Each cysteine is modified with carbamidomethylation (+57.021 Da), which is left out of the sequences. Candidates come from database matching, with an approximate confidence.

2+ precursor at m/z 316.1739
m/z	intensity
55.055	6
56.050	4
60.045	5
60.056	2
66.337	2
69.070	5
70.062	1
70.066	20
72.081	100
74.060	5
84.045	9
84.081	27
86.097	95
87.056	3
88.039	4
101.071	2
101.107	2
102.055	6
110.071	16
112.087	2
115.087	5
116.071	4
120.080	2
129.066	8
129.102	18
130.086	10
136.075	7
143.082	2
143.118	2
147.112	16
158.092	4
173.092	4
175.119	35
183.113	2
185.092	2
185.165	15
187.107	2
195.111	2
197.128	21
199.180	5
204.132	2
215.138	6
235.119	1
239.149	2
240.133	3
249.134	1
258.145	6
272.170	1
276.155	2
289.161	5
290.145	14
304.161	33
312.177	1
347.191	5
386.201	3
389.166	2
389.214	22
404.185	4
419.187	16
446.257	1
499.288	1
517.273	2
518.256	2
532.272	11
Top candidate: VPSSGGK
Confidence: 90%
Alternative assignments: none close
Mods: none
Formula: C26H46N8O10
Theoretical neutral mass: 630.3337 Da
Precursor error: -0.7 ppm
Matched intensity: 37%
Bonds covered: 4 of 6
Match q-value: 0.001
Assigned peaks: imm(S) (60.05), imm(P) (70.07), imm(V) (72.08), imm(K-NH3) (84.08), imm(K) (101.11), y1-H2O (129.10), y1-NH3 (130.09), y1 (147.11), y2-NH3 (187.11), b2 (197.13), y2 (204.13), y6 (532.27)

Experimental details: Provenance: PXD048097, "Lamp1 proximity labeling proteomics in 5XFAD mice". The sample is from Mus musculus. Proximity labeling proteomics was used to identify the proteome of plaque-associated axonal spheroids in Alzheimer's disease model mice. Brain sections from 5XFAD mice were labeled using Lamp1 as the bait and compared with a control labeling reaction. Experimental condition: treatment: proximity labeling with Lamp1 bait. Enzyme: trypsin. Acquisition: HCD on Q Exactive.